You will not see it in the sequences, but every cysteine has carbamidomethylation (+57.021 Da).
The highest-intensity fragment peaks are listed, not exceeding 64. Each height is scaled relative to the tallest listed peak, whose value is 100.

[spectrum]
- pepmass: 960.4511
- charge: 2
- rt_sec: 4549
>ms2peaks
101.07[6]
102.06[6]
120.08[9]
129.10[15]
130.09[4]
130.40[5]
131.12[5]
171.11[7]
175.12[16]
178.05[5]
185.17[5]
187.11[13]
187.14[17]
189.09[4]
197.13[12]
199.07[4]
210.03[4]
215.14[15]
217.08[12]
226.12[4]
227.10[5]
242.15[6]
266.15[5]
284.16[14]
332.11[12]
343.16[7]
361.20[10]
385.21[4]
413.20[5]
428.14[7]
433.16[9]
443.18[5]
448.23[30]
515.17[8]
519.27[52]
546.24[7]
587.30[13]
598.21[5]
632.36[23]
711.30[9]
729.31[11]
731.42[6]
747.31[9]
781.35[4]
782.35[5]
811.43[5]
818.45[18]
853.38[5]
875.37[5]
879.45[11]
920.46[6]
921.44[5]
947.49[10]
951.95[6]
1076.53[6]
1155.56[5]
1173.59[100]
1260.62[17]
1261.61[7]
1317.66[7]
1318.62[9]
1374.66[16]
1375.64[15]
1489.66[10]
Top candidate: LTSEDGGSPEESVIASWR, probability 99%
Calculated monoisotopic mass: 1918.8908 Da
Error: -1.7 ppm
Bond coverage: 14 of 17
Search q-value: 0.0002
Neutral mass: 1918.888 Da
Order not fixed by the main ion series: L1-T2, S3-D5
Identified fragments: 1173.59 (y10) | 519.27 (y4) | 448.23 (y3) | 632.36 (y5) | 818.45 (y7) | 187.14 (a2) | 1260.62 (y11) | 1374.66 (y13) | 175.12 (y1) | 215.14 (b2) | 284.16 (b3-H2O) | 187.11 (internal SV) | 587.30 (y10(2+)) | 197.13 (b2-H2O) | 332.11 (internal SED) | 217.08 (internal SE) | 729.31 (b8-H2O) | 361.20 (y2) | 947.49 (y8) | 747.31 (b8) | 433.16 (internal TSED) | 1317.66 (y12) | 546.24 (b5) | 731.42 (y6) | 951.95 (precursor-NH3(2+)) | 102.06 (immonium E) | 1076.53 (y9) | 443.18 (internal SPEE) | 413.20 (b4-H2O) | 853.38 (y16(2+)) | 227.10 (internal PE) | 1155.56 (y10-H2O) | 189.09 (internal TS) | 199.07 (internal SE-H2O)

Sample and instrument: The sample derives from Marchantia polymorpha. Streptavidin or Myc-Trap pulldown, on-bead trypsin digestion, stage-tip desalting; nanoLC C18 (EASY-nLC) coupled to Q Exactive (Plus), DDA Top10/Top15 HCD. Protease used: trypsin. Note that the data were acquired on Q Exactive with HCD fragmentation.